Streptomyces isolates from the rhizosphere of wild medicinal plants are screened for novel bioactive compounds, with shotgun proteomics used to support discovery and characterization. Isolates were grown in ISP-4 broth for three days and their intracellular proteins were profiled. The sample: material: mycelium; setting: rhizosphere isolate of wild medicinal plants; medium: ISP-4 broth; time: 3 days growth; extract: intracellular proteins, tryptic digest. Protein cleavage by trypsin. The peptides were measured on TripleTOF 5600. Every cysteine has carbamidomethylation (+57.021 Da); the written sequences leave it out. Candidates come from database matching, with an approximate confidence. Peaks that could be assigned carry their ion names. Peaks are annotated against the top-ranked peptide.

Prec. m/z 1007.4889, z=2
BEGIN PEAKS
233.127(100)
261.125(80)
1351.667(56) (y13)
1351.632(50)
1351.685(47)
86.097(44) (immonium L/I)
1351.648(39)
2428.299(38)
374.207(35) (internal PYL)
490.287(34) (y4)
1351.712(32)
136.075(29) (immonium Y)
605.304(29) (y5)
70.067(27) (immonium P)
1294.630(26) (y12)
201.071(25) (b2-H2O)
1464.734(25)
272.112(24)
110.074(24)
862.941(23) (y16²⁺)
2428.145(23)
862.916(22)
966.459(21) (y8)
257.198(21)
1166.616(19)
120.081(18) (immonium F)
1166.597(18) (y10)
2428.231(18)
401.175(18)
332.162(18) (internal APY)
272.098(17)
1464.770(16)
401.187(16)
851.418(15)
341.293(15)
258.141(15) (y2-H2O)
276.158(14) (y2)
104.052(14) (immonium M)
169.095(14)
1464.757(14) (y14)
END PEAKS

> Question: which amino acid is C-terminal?
K, that is, lysine.

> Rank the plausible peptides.
MSAPYLGGASIDFVDTIEK (prob. 99%)

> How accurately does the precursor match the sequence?
Compared with the calculated m/z (1007.4955), the error amounts to -6.6 ppm.

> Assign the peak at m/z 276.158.
The ion y2 gives the peak at m/z 276.158; it corresponds to the last 2 residues (EK), charge 1+.

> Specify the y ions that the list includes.
y2, y4, y5, y8, y10, y12, y13, y14 and y16.

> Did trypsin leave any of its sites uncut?
No missed sites.